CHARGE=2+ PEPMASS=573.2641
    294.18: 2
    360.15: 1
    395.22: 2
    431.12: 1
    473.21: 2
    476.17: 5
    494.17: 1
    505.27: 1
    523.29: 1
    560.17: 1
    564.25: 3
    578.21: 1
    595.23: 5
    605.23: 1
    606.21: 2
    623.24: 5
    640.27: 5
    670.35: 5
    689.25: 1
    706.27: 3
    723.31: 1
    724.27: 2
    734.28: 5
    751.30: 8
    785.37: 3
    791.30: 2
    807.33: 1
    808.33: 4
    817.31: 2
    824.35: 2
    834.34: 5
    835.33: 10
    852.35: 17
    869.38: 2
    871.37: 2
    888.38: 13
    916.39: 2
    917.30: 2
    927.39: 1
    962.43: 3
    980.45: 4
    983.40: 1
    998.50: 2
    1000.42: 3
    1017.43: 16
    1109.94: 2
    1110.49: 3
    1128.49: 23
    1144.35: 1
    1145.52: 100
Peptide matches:
1. KECDFQTKF: 99%
Error: -7.5 ppm
Share of listed intensity explained: 76%
From protein: Myeloid differentiation primary response protein MyD88 (MYD88, Q99836)
Protein's organism: Homo sapiens
Observed mass: 1144.514 Da
Stretches of unproven order: none
Interpreted peaks:
    294.18: 2 [y2]
    360.15: 1 [none]
    395.22: 2 [y3]
    431.12: 1 [none]
    473.21: 2 [none]
    476.17: 5 [b4]
    494.17: 1 [int(CDFQ)]
    505.27: 1 [y4-H2O]
    523.29: 1 [y4]
    560.17: 1 [none]
    564.25: 3 [precursor-H2O^2]
    578.21: 1 [none]
    595.23: 5 [none]
    605.23: 1 [b5-H2O]
    606.21: 2 [b5-NH3]
    623.24: 5 [b5]
    640.27: 5 [none]
    670.35: 5 [y5]
    689.25: 1 [none]
    706.27: 3 [none]
    723.31: 1 [a6]
    724.27: 2 [none]
    734.28: 5 [b6-NH3]
    751.30: 8 [b6]
    785.37: 3 [y6]
    791.30: 2 [none]
    807.33: 1 [none]
    808.33: 4 [none]
    817.31: 2 [none]
    824.35: 2 [a7]
    834.34: 5 [b7-H2O]
    835.33: 10 [b7-NH3]
    852.35: 17 [b7]
    869.38: 2 [none]
    871.37: 2 [y7-NH3]
    888.38: 13 [y7]
    916.39: 2 [none]
    917.30: 2 [none]
    927.39: 1 [none]
    962.43: 3 [b8-H2O]
    980.45: 4 [b8]
    983.40: 1 [none]
    998.50: 2 [none]
    1000.42: 3 [y8-NH3]
    1017.43: 16 [y8]
    1109.94: 2 [none]
    1110.49: 3 [none]
    1128.49: 23 [none]
    1144.35: 1 [none]
    1145.52: 100 [precursor]

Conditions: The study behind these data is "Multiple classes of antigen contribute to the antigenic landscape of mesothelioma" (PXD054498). Material from Homo sapiens was analysed. Recorded for this sample: material: pleural effusion cells; clinical group: epithelioid malignant pleural mesothelioma; extract: HLA class I peptides (W6/32 immunoprecipitation). A protease was not used on the sample before the peptides were measured. MS/MS acquired on Bruker Daltonics timsTOF series.